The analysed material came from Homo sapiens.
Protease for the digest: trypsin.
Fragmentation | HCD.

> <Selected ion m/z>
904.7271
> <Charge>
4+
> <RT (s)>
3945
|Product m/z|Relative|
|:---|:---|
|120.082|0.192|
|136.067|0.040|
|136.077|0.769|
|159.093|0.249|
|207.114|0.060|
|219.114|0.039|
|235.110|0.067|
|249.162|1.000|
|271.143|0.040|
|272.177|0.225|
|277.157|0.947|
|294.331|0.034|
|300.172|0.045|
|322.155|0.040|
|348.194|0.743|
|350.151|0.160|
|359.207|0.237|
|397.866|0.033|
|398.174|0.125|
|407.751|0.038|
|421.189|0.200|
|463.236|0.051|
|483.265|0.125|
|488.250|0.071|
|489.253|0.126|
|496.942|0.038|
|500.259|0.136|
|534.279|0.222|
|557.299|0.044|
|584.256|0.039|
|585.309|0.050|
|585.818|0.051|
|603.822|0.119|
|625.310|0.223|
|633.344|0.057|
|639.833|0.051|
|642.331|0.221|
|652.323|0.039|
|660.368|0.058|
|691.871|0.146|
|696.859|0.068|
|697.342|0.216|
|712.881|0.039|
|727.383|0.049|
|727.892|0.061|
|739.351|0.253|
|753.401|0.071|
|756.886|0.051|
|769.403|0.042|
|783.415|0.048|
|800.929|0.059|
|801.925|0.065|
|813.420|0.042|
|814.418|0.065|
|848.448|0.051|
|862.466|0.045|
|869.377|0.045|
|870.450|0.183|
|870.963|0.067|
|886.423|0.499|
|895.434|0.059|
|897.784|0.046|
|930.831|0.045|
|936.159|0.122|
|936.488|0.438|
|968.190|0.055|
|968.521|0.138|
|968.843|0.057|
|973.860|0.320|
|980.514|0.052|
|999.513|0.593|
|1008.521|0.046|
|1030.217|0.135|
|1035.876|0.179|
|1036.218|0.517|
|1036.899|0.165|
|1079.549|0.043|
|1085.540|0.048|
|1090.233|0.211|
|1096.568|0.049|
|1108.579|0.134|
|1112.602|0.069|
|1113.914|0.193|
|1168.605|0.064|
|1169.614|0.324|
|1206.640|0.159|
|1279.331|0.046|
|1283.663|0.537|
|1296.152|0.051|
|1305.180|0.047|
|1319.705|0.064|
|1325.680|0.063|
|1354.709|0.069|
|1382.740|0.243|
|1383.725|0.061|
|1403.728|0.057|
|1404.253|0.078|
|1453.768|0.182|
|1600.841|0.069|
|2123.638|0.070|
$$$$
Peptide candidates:
- LYAYWIVVNFREAYNLFAVNGILFNHESPR | confident
PTMs: none
Formula: C173H247N43O43
Matched intensity: 76%
Bond coverage: 19 of 29
Protein: GDP-mannose 4,6 dehydratase (GMDS, O60547)
Protein positions: 184-213
Protein's organism: Homo sapiens
Neutral mass: 3614.879 Da
Ion assignments: a2 (249.16); b2 (277.16); immonium Y (136.08); b3 (348.19); y8 (999.51); y11 (1283.66); y26+++ 13C (1036.22); y7 (886.42); y10 (1169.61); y25+++ (973.86); y6 (739.35); immonium W (159.09); y12 (1382.74); y3 (359.21); y2 (272.18); y5 (625.31); y14+++ (534.28); y11++ (642.33); b5 (697.34); y27+++ (1090.23); internal AYW (421.19); y28+++ (1113.91); immonium F (120.08); y13 (1453.77); y26+++ (1035.88); internal YW (350.15); y12++ (691.87); y8++ (500.26); b18-H2O++ (1108.58); internal YAY (398.17); y24+++ (936.16); y4 (488.25); y9 (1112.60); y14 (1600.84); internal YA (235.11); internal YA-CO (207.11); y14++ (800.93); y24++ (1403.73); y15-H2O++ (848.45); y22-NH3++ (1296.15); internal YWI (463.24); y10++ (585.31); y13++ (727.38); b16++ (1008.52); y7-NH3 (869.38); internal WI (300.17); b13++ (813.42); b12-NH3++ (769.40); internal VNG (271.14); internal YW-CO (322.16); internal FA (219.11); internal YAYW (584.26)